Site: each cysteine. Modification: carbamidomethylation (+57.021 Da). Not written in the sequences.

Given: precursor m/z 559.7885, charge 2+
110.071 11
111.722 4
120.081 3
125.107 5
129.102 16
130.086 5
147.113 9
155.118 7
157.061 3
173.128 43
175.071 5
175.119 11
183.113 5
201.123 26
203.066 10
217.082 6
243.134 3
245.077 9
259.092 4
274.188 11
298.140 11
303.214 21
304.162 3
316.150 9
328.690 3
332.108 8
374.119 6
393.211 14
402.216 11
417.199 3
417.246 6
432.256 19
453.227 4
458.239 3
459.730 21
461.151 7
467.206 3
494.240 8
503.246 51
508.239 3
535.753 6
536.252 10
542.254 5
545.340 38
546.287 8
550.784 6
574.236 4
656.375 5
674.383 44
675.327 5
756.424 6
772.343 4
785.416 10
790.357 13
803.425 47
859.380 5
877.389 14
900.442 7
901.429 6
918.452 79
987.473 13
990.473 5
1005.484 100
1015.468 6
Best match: LSDEEIERK, probability 0.99
PTMs: none; Chemical formula: C46H79N13O19; Calculated mass: 1117.5615 Da; Precursor error: +0.8 ppm; Matched intensity: 80%; Backbone bonds with an ion: 8 of 8; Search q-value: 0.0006; Observed mass: 1117.562 Da; Stretches of unproven order: none
Matched peaks:
110.071 11 unknown
111.722 4 unknown
120.081 3 unknown
125.107 5 unknown
129.102 16 y1-H2O
130.086 5 y1-NH3
147.113 9 y1
155.118 7 unknown
157.061 3 unknown
173.128 43 a2
175.071 5 int(SD-CO)
175.119 11 unknown
183.113 5 b2-H2O
201.123 26 b2
203.066 10 int(SD)
217.082 6 int(DE-CO)
243.134 3 int(EI)
245.077 9 int(DE)
259.092 4 int(EE)
274.188 11 unknown
298.140 11 b3-H2O
303.214 21 y2
304.162 3 unknown
316.150 9 b3
328.690 3 y5-H2O^2+
332.108 8 int(SDE)
374.119 6 int(DEE)
393.211 14 y6-H2O^2+
402.216 11 y6^2+
417.199 3 unknown
417.246 6 unknown
432.256 19 y3
453.227 4 unknown
458.239 3 unknown
459.730 21 y7^2+
461.151 7 int(SDEE)
467.206 3 unknown
494.240 8 y8-H2O^2+
503.246 51 y8^2+
508.239 3 unknown
535.753 6 unknown
536.252 10 unknown
542.254 5 unknown
545.340 38 y4
546.287 8 unknown
550.784 6 parent-H2O^2+
574.236 4 b5
656.375 5 y5-H2O
674.383 44 y5
675.327 5 unknown
756.424 6 unknown
772.343 4 unknown
785.416 10 y6-H2O
790.357 13 unknown
803.425 47 y6
859.380 5 unknown
877.389 14 unknown
900.442 7 y7-H2O
901.429 6 y7-NH3
918.452 79 y7
987.473 13 y8-H2O
990.473 5 unknown
1005.484 100 y8
1015.468 6 unknown

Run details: Peptides were produced with trypsin as the protease. Acquisition: HCD on Orbitrap Exploris 480.